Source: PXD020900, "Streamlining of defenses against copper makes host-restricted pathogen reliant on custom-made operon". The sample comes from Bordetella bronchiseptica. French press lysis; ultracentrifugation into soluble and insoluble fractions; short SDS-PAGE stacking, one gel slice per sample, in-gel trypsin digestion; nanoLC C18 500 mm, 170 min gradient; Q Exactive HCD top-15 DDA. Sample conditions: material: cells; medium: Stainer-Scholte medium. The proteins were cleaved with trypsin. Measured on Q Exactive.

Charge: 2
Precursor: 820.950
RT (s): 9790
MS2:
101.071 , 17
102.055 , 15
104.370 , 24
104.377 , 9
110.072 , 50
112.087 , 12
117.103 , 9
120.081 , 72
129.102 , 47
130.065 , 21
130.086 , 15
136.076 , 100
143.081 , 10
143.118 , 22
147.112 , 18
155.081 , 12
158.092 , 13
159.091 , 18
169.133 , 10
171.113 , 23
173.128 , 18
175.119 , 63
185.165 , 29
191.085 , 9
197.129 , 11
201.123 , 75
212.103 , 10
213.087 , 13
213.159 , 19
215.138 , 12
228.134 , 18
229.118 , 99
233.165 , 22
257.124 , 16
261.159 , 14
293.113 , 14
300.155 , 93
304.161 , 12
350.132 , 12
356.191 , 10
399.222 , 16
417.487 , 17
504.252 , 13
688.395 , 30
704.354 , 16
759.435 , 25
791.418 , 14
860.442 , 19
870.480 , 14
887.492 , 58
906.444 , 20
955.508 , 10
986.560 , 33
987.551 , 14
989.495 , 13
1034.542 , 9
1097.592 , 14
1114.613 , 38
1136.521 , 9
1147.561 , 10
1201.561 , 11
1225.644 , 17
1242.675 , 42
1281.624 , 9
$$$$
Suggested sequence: DIAVQQVQAGTIIER 99%
Mods: none | Elemental formula: C70H121N21O24 | Matched intensity: 50% | Bonds covered: 10 of 14 | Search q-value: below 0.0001 | Source protein: Cyclic nucleotide-binding domain protein (L490_5086, A0ABR4RG29) | Protein positions: 28-42 | Taxon: Bordetella bronchiseptica | Measured neutral mass: 1639.885 Da | Residues the ladder does not order: D1-I2, G10-I13
Peak assignments:
m/z 175.119: y1
m/z 304.161: y2
m/z 688.395: y6
m/z 759.435: y7
m/z 887.492: y8
m/z 986.560: y9
m/z 1114.613: y10
m/z 1242.675: y11
m/z 229.118: b2
m/z 300.155: b3
m/z 399.222: b4
m/z 158.092: y1-NH3
m/z 1097.592: y10-NH3
m/z 1225.644: y11-NH3
m/z 201.123: a2
m/z 143.118: internal AV-CO
m/z 171.113: internal AV
m/z 197.129: internal TI-H2O
m/z 215.138: internal TI
m/z 228.134: internal VQ
m/z 257.124: internal QQ
m/z 356.191: internal VQQ
m/z 101.071: Imm-Q
m/z 102.055: Imm-E
m/z 112.087: Imm-R-NH3